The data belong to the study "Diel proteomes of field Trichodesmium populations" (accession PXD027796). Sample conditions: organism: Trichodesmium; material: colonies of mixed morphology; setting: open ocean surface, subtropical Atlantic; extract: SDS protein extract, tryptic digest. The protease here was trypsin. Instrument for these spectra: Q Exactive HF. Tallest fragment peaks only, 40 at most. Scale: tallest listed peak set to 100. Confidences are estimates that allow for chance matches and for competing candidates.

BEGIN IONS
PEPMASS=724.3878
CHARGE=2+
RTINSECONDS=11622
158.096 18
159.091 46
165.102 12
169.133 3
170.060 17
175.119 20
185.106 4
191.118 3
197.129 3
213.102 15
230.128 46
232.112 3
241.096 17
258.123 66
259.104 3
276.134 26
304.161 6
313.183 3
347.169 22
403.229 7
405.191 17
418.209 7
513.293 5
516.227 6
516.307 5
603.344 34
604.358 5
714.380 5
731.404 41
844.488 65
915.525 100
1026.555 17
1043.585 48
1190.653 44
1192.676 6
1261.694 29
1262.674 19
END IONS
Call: WAFQALQSLVER, probability 0.99
Chemical formula: C67H102N18O18
Theoretical neutral mass: 1446.7619 Da
Mass error: -0.6 ppm
Explained intensity: 83%
Backbone bonds with an ion: 11 of 11
Observed mass: 1446.761 Da
Termini: one end was not made by the enzyme
Order not fixed by the main ion series: none
Annotation:
immonium W	159.091
y1	175.119
a2	230.128
b2	258.123
internal-FQ	276.134
y2	304.161
internal-AFQ	347.169
y3	403.229
b3	405.191
internal-AFQA	418.209
y9-H2O++	513.293
b4-NH3	516.227
y4	516.307
y5	603.344
y6-NH3	714.380
y6	731.404
y7	844.488
y8	915.525
y9-NH3	1026.555
y9	1043.585
y10	1190.653
y11	1261.694